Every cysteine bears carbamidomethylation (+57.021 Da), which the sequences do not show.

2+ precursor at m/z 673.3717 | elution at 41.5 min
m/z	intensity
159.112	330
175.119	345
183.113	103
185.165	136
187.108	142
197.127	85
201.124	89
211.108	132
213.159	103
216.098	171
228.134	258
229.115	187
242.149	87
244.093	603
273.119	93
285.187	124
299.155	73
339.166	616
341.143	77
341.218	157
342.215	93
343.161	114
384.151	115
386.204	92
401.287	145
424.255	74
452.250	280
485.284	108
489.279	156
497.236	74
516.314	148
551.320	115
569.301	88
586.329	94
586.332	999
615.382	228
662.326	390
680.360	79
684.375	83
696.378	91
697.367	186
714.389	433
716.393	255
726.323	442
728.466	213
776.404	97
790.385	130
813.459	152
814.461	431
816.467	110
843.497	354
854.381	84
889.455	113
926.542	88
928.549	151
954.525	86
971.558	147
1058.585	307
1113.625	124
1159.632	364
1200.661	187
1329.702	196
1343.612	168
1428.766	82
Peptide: SVTSQDIVDIIR (0.99)
Modified residues: none
Monoisotopic mass: 1344.7249 Da
Explained intensity: 23%
Bond coverage: 9 of 11
Observed mass: 1344.729 Da
Termini: one end was not made by the enzyme
Order taken from the database: S1-V2
Labelled peaks:
159.112	330	a2
175.119	345	y1
183.113	103	n/a
185.165	136	n/a
187.108	142	b2
197.127	85	n/a
201.124	89	n/a
211.108	132	n/a
213.159	103	n/a
216.098	171	n/a
228.134	258	n/a
229.115	187	n/a
242.149	87	n/a
244.093	603	n/a
273.119	93	n/a
285.187	124	n/a
299.155	73	n/a
339.166	616	n/a
341.143	77	n/a
341.218	157	n/a
342.215	93	n/a
343.161	114	n/a
384.151	115	n/a
386.204	92	n/a
401.287	145	y3
424.255	74	n/a
452.250	280	n/a
485.284	108	n/a
489.279	156	n/a
497.236	74	n/a
516.314	148	y4
551.320	115	n/a
569.301	88	n/a
586.329	94	n/a
586.332	999	n/a
615.382	228	y5
662.326	390	n/a
680.360	79	n/a
684.375	83	n/a
696.378	91	n/a
697.367	186	n/a
714.389	433	n/a
716.393	255	n/a
726.323	442	n/a
728.466	213	y6
776.404	97	n/a
790.385	130	n/a
813.459	152	n/a
814.461	431	n/a
816.467	110	n/a
843.497	354	y7
854.381	84	n/a
889.455	113	n/a
926.542	88	n/a
928.549	151	n/a
954.525	86	y8-17
971.558	147	y8
1058.585	307	y9
1113.625	124	n/a
1159.632	364	y10
1200.661	187	n/a
1329.702	196	n/a
1343.612	168	n/a
1428.766	82	n/a

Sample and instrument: Protonema extracts; anti-GFP (GFP-Trap) immunoprecipitation of Citrine-tagged AARE; SDS-PAGE band excision or on-bead trypsin digestion, C18 StageTips; nanoLC-MS/MS on Orbitrap Q Exactive Plus; Mascot and MaxQuant label-free quantification. Recorded for this sample: organism: Physcomitrella patens. The protein sample was treated with trypsin for digestion.